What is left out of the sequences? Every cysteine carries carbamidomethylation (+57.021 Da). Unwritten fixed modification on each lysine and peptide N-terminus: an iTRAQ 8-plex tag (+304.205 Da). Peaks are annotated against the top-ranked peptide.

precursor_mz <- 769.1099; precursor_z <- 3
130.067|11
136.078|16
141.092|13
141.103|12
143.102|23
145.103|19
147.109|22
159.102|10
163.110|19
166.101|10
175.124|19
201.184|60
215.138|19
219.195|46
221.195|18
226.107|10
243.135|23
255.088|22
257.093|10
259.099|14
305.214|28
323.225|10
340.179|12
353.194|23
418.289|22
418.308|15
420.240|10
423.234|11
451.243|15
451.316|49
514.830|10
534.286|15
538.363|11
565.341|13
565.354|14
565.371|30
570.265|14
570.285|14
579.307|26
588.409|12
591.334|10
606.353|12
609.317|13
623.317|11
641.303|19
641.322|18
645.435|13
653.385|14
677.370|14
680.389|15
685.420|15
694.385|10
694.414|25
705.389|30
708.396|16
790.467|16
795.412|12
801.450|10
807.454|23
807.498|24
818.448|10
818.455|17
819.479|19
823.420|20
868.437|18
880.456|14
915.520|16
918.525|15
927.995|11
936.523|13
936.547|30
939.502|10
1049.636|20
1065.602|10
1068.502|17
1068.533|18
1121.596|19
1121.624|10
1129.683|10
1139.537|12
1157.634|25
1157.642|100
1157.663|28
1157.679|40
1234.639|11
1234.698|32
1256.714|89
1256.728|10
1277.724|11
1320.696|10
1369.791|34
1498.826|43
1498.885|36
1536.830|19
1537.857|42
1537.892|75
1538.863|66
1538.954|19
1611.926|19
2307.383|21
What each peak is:
m/z 305.214: cleaved tag
m/z 353.194: b3++
m/z 451.316: y1
m/z 565.354: y2
m/z 677.370: y3-NH3
m/z 694.414: y3
m/z 705.389: b3
m/z 790.467: y4-NH3
m/z 801.450: b4-NH3
m/z 807.498: y4
m/z 818.455: b4
m/z 915.520: b5
m/z 918.525: y5-H2O
m/z 927.995: b13++
m/z 936.523: y5
m/z 936.547: y13++
m/z 1157.642: b7
m/z 1256.714: b8
m/z 1277.724: y8
m/z 1369.791: b9
m/z 1498.826: b10
m/z 1611.926: b11
Rank 1: ERDIPIEVLELENK
Posterior probability: 99%
Alternatives: -
Modified residues: only the fixed ones
Calculated mass: 2304.3150 Da
Mass error: -3.1 ppm
Share of listed intensity explained: 30%
Bond coverage: 12 of 13
Measured neutral mass: 2304.308 Da
Order not shown by the fragments: R2-D3

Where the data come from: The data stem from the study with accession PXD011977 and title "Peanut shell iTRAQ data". The sample originates from Arachis hypogaea. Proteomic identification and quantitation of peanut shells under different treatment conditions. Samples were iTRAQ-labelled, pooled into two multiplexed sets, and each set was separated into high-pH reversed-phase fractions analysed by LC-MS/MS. Conditions of this sample: run type: fraction series; material: shell; extract: high-pH reversed-phase peptide fraction; itraq channels: mixed treatment conditions. Proteins were cut into peptides with trypsin. Instrument used: TripleTOF 5600.